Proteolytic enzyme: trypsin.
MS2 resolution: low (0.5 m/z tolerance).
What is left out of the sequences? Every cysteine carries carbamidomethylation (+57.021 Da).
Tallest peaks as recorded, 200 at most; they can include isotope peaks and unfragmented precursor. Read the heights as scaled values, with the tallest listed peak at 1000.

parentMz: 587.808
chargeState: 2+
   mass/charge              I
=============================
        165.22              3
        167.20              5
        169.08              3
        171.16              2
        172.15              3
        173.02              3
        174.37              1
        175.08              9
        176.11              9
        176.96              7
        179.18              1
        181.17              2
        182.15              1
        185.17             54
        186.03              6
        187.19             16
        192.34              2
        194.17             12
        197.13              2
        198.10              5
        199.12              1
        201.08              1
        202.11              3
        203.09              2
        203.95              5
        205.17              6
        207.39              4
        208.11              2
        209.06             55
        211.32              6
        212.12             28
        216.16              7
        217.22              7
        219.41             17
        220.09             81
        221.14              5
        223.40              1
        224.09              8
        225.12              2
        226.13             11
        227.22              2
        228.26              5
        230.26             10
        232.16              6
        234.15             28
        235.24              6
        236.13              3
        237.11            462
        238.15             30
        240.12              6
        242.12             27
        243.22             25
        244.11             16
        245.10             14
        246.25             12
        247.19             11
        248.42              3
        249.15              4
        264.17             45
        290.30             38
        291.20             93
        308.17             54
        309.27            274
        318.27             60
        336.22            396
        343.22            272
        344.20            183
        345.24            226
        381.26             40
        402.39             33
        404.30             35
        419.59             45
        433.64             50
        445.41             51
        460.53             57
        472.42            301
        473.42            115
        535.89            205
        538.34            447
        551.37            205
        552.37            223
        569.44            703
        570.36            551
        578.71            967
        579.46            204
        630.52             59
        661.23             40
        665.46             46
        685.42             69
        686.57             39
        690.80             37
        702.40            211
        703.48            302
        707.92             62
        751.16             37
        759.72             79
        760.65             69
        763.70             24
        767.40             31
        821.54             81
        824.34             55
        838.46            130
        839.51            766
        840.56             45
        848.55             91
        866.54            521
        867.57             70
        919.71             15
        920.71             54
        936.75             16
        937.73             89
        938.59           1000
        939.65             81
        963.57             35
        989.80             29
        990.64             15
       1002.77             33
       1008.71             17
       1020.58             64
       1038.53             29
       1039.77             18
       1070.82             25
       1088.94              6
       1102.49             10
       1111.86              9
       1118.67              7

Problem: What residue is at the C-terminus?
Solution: K, that is, lysine.

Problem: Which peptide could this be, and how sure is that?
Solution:
* VHVHTEYPGK[+8.0142]	firm, 99%

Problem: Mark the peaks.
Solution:
mz,ion
212.12,y2+
237.11,b2+
291.20,y3-H2O+
309.27,y3+
318.27,b3-H2O+
336.22,b3+
445.41,a4+
472.42,y4+
538.34,y9++
578.71,prec-H2O++
702.40,y6+
703.48,b6+
821.54,y7-H2O+
839.51,y7+
840.56,y7+ iso1
848.55,b7-H2O+
866.54,b7+
867.57,b7+ iso1
938.59,y8+
939.65,y8+ iso1
963.57,b8+
1020.58,b9+

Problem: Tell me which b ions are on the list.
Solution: b2, b3, b6, b7, b8 and b9.

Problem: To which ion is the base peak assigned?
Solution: The peak at m/z 938.59 is assigned to y8+, which represents the last 8 residues (VHTEYPGK), charge 1+.

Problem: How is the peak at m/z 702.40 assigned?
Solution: mz=702.40; ion=y6+; description=the last 6 residues (TEYPGK), charge 1+